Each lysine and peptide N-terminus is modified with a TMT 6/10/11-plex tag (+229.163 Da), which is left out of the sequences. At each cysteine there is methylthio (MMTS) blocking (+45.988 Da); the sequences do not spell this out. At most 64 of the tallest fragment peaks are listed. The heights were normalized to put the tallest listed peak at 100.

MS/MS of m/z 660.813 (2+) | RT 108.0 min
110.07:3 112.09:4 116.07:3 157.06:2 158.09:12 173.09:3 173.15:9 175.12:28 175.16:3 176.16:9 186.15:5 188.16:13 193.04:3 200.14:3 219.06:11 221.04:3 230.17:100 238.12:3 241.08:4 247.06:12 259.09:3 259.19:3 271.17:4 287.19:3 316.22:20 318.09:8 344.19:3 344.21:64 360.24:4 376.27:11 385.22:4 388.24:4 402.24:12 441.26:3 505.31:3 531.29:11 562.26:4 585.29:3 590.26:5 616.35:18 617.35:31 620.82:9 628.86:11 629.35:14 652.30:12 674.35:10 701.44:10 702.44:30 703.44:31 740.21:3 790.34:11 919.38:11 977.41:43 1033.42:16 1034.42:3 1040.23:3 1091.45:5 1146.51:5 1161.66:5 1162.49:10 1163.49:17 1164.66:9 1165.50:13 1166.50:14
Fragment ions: y1 +R = 175.12, y3 +NL = 402.24, y4 +E = 531.29, y8 = 977.41, b1 +N = 344.21, b2 +P = 441.26, b3 +C = 590.26, b5 +AE = 790.34, b6 +E = 919.38, b7 +N = 1033.42, b8 +L = 1146.51, y1-17 = 158.09, y2-17 = 271.17, y3-17 = 385.22, a1 = 316.22, a3 = 562.26, prec-17(2+) = 652.30, int PCA = 318.09, imm. R-17 = 112.09, tag ion = 230.17
Best match: NPCAEENLR
Match confidence: 99%
Runners-up: none found
Calculated monoisotopic mass: 1319.6165 Da
Bonds covered: 7 of 8
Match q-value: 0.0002
Protein match: F-box only protein 6 (Fbxo6, Q923V4)
Residues: 82-90
Taxon: Rattus norvegicus
Residues the ladder does not order: A4-E5

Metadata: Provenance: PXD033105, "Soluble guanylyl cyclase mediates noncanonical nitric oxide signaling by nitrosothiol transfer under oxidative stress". Species listed for the study: Mus musculus and Rattus norvegicus. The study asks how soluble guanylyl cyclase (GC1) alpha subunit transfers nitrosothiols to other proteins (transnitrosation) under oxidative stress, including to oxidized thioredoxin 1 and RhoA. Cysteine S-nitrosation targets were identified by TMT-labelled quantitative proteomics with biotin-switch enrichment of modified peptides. Digestion protease: trypsin. Spectrometer: Q Exactive HF.